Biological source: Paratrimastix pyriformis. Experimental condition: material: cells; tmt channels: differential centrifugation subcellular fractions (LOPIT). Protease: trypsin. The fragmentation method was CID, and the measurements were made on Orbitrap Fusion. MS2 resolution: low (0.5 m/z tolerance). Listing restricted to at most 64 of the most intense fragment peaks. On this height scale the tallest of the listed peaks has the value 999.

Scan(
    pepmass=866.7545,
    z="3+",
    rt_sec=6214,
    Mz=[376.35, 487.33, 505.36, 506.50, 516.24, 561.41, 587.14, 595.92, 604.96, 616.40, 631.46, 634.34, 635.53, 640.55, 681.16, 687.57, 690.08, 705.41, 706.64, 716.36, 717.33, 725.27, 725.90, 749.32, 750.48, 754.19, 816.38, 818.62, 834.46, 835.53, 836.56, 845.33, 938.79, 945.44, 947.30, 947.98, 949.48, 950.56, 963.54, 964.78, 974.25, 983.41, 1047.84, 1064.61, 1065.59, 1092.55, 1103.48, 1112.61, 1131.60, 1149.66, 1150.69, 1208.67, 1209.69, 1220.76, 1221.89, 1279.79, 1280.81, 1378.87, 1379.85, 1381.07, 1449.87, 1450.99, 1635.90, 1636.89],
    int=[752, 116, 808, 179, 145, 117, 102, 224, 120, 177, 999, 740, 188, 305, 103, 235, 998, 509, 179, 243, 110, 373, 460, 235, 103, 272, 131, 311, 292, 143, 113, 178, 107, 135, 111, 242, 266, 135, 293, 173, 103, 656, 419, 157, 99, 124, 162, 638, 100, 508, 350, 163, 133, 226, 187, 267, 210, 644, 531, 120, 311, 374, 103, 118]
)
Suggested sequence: (+229.16)-EGGFESLDGSAVAGEEEAEEK(+229.16)
Match confidence: 99%
Modified residues: a TMT 6/10/11-plex tag on the N-terminus and a TMT 6/10/11-plex tag on K21 | Elemental formula: C104[13C]8H174N24[15N]2O44 | Calculated mass: 2597.2386 Da | Precursor error: +1.2 ppm | Share of listed intensity explained: 80% | Bonds covered: 14 of 20 | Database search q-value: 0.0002 | Protein match: Ribosome assembly factor mrt4 (PAPYR_3132, A0ABQ8UUV4) | Residues: 224-244 | Taxon: Paratrimastix pyriformis | Observed mass: 2597.242 Da | Order taken from the database: E1-E5, S6-L7, G9-S10
Assignments:
376.35  y_1
505.36  y_2
634.34  y_3
705.41  y_4
834.46  y_5
963.54  y_6
1092.55  y_7
1149.66  y_8
1220.76  y_9
749.32  b_5
949.48  b_7
1064.61  b_8
1208.67  b_10
604.96  b_10++
1279.79  b_11
640.55  b_11++
1378.87  b_12
690.08  b_12++
1449.87  b_13
725.27  b_13++
754.19  b_14++
1635.90  b_15
818.62  b_15++
983.41  b_18++
1047.84  b_19++
487.33  y_2-H2O
616.40  y_3-H2O
945.44  y_6-H2O
1131.60  y_8-H2O
595.92  b_10-H2O++
631.46  b_11-H2O++
681.16  b_12-H2O++
974.25  b_18-H2O++
816.38  y_5-H2O or y_14-H2O++
1103.48  b_9-H2O or b_20-H2O++
506.50  y_2 isotope
635.53  y_3 isotope
750.48  b_5 isotope
835.53  y_5 isotope
950.56  b_7 isotope
1065.59  b_8 isotope
1150.69  y_8 isotope
1209.69  b_10 isotope
1221.89  y_9 isotope
1280.81  b_11 isotope
1379.85  b_12 isotope
1636.89  b_15 isotope